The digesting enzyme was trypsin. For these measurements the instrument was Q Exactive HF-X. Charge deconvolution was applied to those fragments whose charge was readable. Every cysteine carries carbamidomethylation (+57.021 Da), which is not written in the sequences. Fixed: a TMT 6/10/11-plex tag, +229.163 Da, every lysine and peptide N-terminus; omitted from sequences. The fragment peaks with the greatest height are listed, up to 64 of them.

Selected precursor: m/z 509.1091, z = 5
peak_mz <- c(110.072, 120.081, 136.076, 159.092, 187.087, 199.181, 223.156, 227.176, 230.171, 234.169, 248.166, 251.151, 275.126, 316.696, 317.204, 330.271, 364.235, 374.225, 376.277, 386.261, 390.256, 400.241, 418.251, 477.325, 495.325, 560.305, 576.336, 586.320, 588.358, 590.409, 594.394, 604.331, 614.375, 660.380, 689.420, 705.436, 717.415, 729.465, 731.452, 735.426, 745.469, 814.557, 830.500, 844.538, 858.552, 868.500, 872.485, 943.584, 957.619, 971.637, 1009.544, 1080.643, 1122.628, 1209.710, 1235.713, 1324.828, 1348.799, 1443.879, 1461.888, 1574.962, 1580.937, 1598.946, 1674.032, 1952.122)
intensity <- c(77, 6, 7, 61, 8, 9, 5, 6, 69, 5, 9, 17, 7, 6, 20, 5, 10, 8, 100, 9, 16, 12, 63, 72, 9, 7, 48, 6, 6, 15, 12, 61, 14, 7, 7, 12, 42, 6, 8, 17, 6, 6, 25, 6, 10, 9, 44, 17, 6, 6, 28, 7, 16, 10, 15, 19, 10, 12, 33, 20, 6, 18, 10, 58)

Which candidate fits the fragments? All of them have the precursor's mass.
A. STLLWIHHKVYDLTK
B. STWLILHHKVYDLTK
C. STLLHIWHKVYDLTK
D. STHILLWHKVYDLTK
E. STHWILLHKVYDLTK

B, i.e. STWLILHHKVYDLTK.

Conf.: 99%
Ion assignments: y1 at 376.277 | y2 at 477.325 | y3 at 590.409 | y4 at 705.436 | y5 at 868.500 | y7 at 1324.828 | y8 at 1461.888 | y8 2+ at 731.452 | y9 at 1598.946 | b1 at 317.204 | b2 at 418.251 | b3 at 604.331 | b4 at 717.415 | b5 at 830.500 | b6 at 943.584 | b7 at 1080.643 | b9 at 1574.962 | b10 at 1674.032 | b12 at 1952.122 | y8-H2O at 1443.879 | y9-H2O at 1580.937 | b2-H2O at 400.241 | b3-H2O at 586.320 | a2 at 390.256 | a3 at 576.336 | a4 at 689.420 | int. LI-CO at 199.181 | int. LH-CO at 223.156 | int. LI at 227.176 | int. LH at 251.151 | int. HH at 275.126 | int. ILH at 364.235 | int. HK at 495.325 | int. HKV at 594.394 | int. KVYD at 735.426 | int. LHHK at 745.469 | imm H at 110.072 | imm Y at 136.076 | imm W at 159.092 | whole tag at 230.171